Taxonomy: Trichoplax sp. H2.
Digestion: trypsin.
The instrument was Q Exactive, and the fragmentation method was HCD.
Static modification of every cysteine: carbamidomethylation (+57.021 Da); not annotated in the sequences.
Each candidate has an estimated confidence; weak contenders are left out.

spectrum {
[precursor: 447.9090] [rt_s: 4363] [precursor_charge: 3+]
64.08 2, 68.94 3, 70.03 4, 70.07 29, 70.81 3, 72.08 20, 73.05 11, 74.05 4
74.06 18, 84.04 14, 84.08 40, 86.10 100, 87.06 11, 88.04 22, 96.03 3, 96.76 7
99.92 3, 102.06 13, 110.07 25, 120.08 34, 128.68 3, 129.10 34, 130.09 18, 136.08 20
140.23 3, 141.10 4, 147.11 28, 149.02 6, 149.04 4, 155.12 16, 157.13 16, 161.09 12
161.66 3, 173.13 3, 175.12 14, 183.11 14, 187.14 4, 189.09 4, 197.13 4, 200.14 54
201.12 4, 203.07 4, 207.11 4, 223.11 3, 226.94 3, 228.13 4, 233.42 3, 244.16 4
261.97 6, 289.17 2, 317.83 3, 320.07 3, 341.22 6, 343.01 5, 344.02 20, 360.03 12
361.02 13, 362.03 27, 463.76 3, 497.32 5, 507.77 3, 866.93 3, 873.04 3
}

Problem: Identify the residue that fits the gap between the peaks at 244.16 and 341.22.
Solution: Observed difference: 97.06. Matching residue: proline (P). Residue mass: 97.05.

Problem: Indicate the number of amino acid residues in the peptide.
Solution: Number of residues: 12.

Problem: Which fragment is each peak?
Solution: Imm-L/I = 86.10 | a2 = 200.14 | Imm-K-NH3 = 84.08 | y1-H2O = 129.10 | Imm-P = 70.07 | y1 = 147.11 | Imm-D = 88.04 | y1^2 = 74.06 | y1-NH3 = 130.09 | a1 = 87.06 | y3 = 341.22 | y4 = 497.32 | b2 = 228.13 | y2 = 244.16 | y8^2 = 463.76

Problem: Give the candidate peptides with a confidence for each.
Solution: NLTSDSNIRPPK
Reliability: 0.98